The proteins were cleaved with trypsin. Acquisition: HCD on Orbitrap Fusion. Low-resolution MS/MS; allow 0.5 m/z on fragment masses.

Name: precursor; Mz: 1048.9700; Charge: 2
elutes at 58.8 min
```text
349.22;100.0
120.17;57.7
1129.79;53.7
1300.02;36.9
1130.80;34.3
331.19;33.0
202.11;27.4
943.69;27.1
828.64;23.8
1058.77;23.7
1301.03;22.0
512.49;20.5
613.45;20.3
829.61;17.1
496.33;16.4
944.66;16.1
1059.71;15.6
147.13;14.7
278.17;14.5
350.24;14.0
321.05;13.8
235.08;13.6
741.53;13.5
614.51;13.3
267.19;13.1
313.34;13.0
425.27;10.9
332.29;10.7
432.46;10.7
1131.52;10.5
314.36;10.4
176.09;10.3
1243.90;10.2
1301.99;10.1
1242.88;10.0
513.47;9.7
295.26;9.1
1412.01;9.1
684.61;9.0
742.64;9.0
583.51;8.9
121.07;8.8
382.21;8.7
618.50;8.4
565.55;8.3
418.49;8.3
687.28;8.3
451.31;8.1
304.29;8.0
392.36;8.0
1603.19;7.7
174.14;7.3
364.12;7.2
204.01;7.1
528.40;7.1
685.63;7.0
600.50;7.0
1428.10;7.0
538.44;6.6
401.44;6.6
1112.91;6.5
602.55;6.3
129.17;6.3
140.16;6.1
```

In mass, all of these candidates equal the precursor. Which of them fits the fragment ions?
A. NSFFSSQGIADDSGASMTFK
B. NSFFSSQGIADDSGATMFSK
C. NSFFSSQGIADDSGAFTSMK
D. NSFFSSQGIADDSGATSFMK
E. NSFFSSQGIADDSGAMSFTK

Answer D: NSFFSSQGIADDSGATSFMK. How many b and y ions match? 16 for A, 17 for B, 17 for C, 19 for D and 16 for E.

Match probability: 99%
Labelled peaks: 349.22 = b3+, 120.17 = F immonium, 1129.79 = y11+, 1300.02 = y13+, 1130.80 = y11+ M+1, 331.19 = b3-H2O+, 202.11 = b2+, 943.69 = y9+, 828.64 = y8+, 1058.77 = y10+, 1301.03 = y13+ M+1, 512.49 = y4+, 613.45 = y5+, 496.33 = b4+, 944.66 = y9+ M+1, 1059.71 = y10+ M+1, 147.13 = y1+, 278.17 = y2+, 350.24 = b3+ M+1, 741.53 = y7+, 425.27 = y3+, 1242.88 = y12+, 684.61 = y6+, 583.51 = b5+, 565.55 = b5-H2O+ or y11++, 174.14 = a2+, 129.17 = y1-H2O+